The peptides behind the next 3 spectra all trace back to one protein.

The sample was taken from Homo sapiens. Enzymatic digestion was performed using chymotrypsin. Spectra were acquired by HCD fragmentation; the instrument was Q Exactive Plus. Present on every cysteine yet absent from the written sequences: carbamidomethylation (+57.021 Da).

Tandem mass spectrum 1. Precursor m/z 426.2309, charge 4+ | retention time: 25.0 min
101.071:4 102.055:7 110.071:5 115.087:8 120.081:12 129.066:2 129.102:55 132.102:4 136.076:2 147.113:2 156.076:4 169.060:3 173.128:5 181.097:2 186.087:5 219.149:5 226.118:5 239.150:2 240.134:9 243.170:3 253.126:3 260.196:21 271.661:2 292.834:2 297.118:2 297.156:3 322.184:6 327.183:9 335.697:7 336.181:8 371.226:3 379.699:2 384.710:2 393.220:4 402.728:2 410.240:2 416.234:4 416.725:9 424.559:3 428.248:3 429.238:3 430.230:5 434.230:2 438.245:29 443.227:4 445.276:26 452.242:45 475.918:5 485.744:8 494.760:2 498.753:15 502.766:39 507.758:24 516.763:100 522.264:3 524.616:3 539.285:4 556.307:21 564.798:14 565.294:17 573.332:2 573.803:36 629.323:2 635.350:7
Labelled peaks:
y1 +L	132.102
y2 +K	260.196
y4 +GQ	445.276
y5 +Q	573.332
y6 2+ +P	335.697
b7 2+	416.725
b8 2+ +A	452.242
b9 2+ +E	516.763
b10 2+ +P	565.294
b11 2+ +Q	629.323
y2-NH3	243.170
y3-NH3	371.226
y4-NH3	428.248
y5-NH3	556.307
y6-NH3 2+	327.183
b9-H2O 2+	507.758
a2	219.149
int. QG	186.087
int. PQ	226.118
imm Q	101.071
imm E	102.055
imm F	120.081
Peptide call: FVDRRGTAEPQGQKL
Probability correct: 99%

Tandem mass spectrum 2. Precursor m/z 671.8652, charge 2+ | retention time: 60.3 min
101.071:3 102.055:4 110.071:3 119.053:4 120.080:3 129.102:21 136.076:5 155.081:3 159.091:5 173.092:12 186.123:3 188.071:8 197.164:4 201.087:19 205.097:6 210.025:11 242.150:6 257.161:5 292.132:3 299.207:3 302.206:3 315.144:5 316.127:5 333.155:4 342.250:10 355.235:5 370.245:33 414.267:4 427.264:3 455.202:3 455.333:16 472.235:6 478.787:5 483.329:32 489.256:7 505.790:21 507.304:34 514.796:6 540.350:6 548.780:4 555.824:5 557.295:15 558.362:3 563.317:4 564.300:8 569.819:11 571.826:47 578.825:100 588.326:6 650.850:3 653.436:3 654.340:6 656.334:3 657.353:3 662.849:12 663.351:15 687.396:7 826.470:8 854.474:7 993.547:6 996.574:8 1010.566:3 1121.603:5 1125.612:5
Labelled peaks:
y1 +W	205.097
y2 +Q	333.155
y3 +R	489.256
y4 +V	588.326
y5 +V	687.396
y8 2+ +GLR	507.304
y9 2+ +E	571.826
b2 +AE	201.087
b6	656.334
b8 +VV	854.474
b9 +R	1010.566
b9 2+	505.790
b10 2+ +Q	569.819
y2-H2O	315.144
y2-NH3	316.127
y3-NH3	472.235
y6-NH3	826.470
y8-NH3	996.574
y9-NH3	1125.612
y9-NH3 2+	563.317
b9-NH3	993.547
b10-NH3	1121.603
a2	173.092
p-NH3 2+	663.351
imm Q	101.071
imm E	102.055
imm W	159.091
Peptide call: AEEGLRVVRQW
Probability correct: 99%

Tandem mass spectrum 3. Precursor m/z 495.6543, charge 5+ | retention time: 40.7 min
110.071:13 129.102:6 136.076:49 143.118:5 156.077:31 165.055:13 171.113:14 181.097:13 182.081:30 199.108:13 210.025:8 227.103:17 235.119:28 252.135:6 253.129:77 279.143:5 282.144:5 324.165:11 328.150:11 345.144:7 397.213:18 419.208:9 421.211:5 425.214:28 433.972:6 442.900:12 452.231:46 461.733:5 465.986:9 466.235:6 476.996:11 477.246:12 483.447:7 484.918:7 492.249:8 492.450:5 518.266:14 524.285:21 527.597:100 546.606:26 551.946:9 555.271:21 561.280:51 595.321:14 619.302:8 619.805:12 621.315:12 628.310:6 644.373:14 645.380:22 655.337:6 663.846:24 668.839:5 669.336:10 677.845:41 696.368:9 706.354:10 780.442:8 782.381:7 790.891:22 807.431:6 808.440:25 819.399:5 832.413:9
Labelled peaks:
y1 +H	156.077
y2 +P	253.129
y3 +A	324.165
y4 +T	425.214
y5 +V	524.285
y6 +A	595.321
y7 +T	696.368
y8 2+ +P	397.213
b4 2+	279.143
b11 2+	628.310
b11 3+	419.208
b12 2+ +V	677.845
b12 3+	452.231
b14 2+ +PE	790.891
b14 3+	527.597
b15 3+ +T	561.280
y2-H2O	235.119
b11-H2O 2+	619.302
b12-H2O 2+	668.839
b12-NH3 2+	669.336
b14-NH3 2+	782.381
b15-H2O 2+	832.413
p-NH3 5+	492.249
int. AV-CO	143.118
int. AV	171.113
int. TP-H2O	181.097
int. TP	199.108
int. PE	227.103
int. PET	328.150
imm H	110.071
p-NH3 5+ M+1	492.450
Peptide call: RERDSERAPASVPETPTAVTAPH
Probability correct: 99%

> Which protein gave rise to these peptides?
Phosphatidylserine lipase ABHD16A (ABHD16A, O95870).

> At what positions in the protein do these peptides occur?
RERDSERAPASVPETPTAVTAPH (18-40), FVDRRGTAEPQGQKL (267-281), AEEGLRVVRQW (463-473).

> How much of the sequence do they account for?
A total of 49 of 558 residues (9%).